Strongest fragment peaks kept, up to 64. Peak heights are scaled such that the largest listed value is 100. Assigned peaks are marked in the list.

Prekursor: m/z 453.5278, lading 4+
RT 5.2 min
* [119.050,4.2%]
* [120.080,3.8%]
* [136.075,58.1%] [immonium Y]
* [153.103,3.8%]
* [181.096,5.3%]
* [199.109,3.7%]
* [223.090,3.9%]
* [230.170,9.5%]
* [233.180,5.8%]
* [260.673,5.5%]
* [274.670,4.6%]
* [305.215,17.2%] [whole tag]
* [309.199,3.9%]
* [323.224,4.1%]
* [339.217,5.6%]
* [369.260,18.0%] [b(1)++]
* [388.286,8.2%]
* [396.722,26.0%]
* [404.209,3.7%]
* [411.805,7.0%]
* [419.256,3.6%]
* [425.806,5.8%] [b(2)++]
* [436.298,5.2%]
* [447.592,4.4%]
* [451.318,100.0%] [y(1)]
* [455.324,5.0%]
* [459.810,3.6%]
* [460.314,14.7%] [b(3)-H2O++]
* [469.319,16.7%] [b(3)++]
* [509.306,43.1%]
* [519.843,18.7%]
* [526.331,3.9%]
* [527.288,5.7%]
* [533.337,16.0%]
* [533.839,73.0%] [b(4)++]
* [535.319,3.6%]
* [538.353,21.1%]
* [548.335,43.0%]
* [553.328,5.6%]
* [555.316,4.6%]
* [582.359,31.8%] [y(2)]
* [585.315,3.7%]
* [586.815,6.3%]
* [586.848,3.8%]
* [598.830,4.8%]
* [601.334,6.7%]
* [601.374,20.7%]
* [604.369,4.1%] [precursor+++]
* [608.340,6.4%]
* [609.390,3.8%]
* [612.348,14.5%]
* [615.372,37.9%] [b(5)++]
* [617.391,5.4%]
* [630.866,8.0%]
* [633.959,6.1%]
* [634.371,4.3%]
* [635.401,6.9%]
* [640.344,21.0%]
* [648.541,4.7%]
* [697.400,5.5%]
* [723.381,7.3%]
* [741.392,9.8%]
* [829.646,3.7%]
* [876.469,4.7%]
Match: (tmtpro)-K(tmtpro)LSEYMK(tmtpro)
Assignment confidence: 99%
Molecular formula: C64[13C]21H142N12[15N]6O21S
Calculated mass: 1810.0844 Da
Cleavages seen: 6 of 6
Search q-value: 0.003
Source protein: Protein RUFY3 (RUFY3, Q7L099)
Residues whose order the peaks leave open: none

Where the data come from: The sample analysed here came from Homo sapiens. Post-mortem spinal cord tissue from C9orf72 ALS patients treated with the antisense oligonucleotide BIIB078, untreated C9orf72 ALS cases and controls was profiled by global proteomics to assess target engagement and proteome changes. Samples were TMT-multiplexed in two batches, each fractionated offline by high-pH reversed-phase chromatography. Proteins were proteolysed with trypsin. The fragmentation method was HCD, and the measurements were made on Orbitrap Astral.